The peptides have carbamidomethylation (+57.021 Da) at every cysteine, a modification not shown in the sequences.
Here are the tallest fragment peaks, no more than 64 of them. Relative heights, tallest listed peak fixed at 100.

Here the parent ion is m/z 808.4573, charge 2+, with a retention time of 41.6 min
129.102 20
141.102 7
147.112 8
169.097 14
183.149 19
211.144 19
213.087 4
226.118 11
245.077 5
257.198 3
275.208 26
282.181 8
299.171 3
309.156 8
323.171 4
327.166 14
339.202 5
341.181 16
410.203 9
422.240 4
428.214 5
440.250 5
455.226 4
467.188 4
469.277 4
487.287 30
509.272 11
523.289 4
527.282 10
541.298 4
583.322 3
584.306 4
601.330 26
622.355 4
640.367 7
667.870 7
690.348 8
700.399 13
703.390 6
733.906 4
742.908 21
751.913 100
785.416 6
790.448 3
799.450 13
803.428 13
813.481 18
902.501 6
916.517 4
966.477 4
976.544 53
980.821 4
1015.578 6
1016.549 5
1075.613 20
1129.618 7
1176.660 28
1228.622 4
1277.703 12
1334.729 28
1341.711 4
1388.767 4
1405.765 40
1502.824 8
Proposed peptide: IPAGTTVYLVNPDKK
Confidence: 99%
Mods: none; Error: +1.2 ppm; Bond coverage: 13 of 14; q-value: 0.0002; Protein: Cupin type-1 domain-containing protein (GLYMA_10G246500, A0A0R0HYM3); Species: Glycine max; Precursor neutral mass: 1614.900 Da; Order not fixed by the main ion series: P12-D13
What each peak is: y1 (147.11) | y2 (275.21) | y4 (487.29) | y5 (601.33) | y6 (700.40) | y7 (813.48) | y8 (976.54) | y9 (1075.61) | y10 (1176.66) | y11 (1277.70) | y12 (1334.73) | y12++ (667.87) | y13 (1405.77) | y13++ (703.39) | y14 (1502.82) | y14++ (751.91) | b2 (211.14) | b3 (282.18) | b4 (339.20) | b5 (440.25) | b6 (541.30) | b7 (640.37) | b8 (803.43) | b9 (916.52) | b10 (1015.58) | b11 (1129.62) | b13 (1341.71) | y1-H2O (129.10) | y2-H2O (257.20) | y4-H2O (469.28) | y5-H2O (583.32) | y5-NH3 (584.31) | y14-H2O++ (742.91) | b5-H2O (422.24) | b6-H2O (523.29) | b7-H2O (622.36) | b8-H2O (785.42) | a2 (183.15) | prec-H2O++ (799.45) | PA-CO internal (141.10) | PA internal (169.10) | PD internal (213.09) | PAG internal (226.12) | PAGT internal (327.17) | PDK internal (341.18) | PAGTT internal (428.21) | NPDK internal (455.23) | PAGTTV internal (527.28)

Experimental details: Sample details: organism: Glycine max; material: soybean protein isolate; extract: alkaline extraction, acid precipitation, soluble at pH 7.2, ultrafiltration 3 kDa. For digestion, trypsin was used. MS2 spectra: HCD, acquired on Orbitrap Exploris 480.